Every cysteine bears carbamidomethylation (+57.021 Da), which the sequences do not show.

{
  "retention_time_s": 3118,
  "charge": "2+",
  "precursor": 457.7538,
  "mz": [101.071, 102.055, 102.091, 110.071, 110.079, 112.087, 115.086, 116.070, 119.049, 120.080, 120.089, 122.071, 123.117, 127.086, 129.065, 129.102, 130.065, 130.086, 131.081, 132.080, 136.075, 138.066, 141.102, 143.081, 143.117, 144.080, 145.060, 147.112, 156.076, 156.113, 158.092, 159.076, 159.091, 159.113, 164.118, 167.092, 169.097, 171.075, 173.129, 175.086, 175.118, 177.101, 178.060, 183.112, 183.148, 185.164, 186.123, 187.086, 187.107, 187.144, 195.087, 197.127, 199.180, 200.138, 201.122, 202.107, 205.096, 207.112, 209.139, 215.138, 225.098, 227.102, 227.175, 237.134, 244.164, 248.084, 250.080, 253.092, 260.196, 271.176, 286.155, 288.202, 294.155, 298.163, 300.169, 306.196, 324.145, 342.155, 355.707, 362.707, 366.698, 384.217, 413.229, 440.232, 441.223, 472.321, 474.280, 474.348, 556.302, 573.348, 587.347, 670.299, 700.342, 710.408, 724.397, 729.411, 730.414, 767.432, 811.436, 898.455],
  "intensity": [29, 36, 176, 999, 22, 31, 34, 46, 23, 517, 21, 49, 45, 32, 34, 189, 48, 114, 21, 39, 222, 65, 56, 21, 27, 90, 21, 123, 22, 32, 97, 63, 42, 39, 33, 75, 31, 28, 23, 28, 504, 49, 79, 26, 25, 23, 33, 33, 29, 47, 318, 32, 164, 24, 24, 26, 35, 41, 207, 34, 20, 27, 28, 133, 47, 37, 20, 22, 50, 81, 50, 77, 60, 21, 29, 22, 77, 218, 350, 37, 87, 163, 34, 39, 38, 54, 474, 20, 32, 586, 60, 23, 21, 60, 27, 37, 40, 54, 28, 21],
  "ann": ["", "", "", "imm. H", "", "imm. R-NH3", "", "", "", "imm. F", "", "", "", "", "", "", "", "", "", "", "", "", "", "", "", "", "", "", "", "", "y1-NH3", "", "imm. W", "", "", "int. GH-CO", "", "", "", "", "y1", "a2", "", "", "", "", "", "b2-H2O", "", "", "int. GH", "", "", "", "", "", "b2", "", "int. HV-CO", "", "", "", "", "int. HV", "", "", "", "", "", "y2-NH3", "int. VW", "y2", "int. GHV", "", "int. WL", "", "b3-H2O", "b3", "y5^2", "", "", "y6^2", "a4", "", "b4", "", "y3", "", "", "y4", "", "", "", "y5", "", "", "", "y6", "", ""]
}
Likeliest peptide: FGHVWLR
Est. probability: 0.99
Other possibilities: none in contention
PTMs: none; Molecular formula: C45H63N13O8; Precursor error: +0.9 ppm; Intensity explained: 62%; Backbone bonds with an ion: 6 of 6; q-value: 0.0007; Measured neutral mass: 913.493 Da; Order not fixed by the main ion series: none

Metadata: The digesting enzyme was trypsin. Spectra were recorded on Q Exactive using HCD fragmentation.